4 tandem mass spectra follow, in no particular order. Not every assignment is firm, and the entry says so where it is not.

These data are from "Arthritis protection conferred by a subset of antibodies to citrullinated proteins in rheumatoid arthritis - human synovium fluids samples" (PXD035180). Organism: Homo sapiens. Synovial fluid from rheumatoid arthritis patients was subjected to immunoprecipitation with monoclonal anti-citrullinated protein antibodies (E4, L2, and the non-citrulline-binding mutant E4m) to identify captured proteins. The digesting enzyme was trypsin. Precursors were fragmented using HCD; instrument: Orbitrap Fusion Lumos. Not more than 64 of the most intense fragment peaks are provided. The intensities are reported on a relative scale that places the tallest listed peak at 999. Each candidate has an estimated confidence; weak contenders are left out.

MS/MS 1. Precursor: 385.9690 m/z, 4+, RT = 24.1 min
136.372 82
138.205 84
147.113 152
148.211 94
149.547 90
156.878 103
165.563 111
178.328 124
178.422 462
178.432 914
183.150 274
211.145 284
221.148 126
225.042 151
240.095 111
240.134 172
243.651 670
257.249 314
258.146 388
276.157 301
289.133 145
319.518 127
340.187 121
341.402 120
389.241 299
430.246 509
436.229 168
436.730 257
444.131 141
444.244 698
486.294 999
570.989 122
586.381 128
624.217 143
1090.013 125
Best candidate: C(+57.02)KVSNKGLPAPIEK [0.90]
Peak identities: 147.113 y1; 183.150 internal-LP-CO; 211.145 internal-LP; 243.651 y4++; 258.146 y2-H2O; 276.157 y2; 289.133 b2; 340.187 internal-PIE; 389.241 y3; 444.244 b8++; 486.294 y4

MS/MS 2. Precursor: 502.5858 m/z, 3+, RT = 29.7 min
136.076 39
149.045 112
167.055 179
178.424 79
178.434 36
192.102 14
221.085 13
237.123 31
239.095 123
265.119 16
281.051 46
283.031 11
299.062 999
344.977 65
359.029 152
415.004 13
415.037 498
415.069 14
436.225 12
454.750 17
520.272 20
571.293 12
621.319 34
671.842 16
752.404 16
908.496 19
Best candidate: YTTTMGVNTYKAR [0.90]
Peak identities: 136.076 imm. Y; 237.123 a2; 265.119 b2; 454.750 y8++; 520.272 y9++; 621.319 y11++; 671.842 y12++; 752.404 y6; 908.496 y8

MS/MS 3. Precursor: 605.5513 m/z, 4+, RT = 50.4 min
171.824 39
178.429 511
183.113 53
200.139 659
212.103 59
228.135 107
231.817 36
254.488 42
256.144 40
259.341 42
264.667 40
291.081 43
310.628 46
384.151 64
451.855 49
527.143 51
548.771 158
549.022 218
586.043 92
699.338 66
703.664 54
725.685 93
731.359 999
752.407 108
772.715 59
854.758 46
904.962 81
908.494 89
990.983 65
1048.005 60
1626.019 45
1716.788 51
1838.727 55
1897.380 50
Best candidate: NLPNGDFRYTTTMGVNTYKAR [0.90]
Peak identities: 200.139 a2; 212.103 internal-PN; 228.135 b2; 384.151 internal-PNGD; 548.771 y19++++; 549.022 y19++++ M+1; 731.359 y19+++; 752.407 y6; 904.962 y15++; 908.494 y8; 990.983 y17++; 1048.005 y18++

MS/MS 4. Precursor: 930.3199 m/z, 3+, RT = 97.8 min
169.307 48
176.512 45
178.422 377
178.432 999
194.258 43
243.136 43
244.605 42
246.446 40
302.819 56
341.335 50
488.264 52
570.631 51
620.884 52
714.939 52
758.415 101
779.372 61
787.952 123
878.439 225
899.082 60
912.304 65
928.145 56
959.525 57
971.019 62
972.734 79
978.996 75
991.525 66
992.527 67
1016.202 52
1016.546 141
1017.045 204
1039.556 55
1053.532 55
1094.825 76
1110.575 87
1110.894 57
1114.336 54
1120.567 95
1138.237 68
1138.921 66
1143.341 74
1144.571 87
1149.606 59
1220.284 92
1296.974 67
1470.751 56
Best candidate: unidentified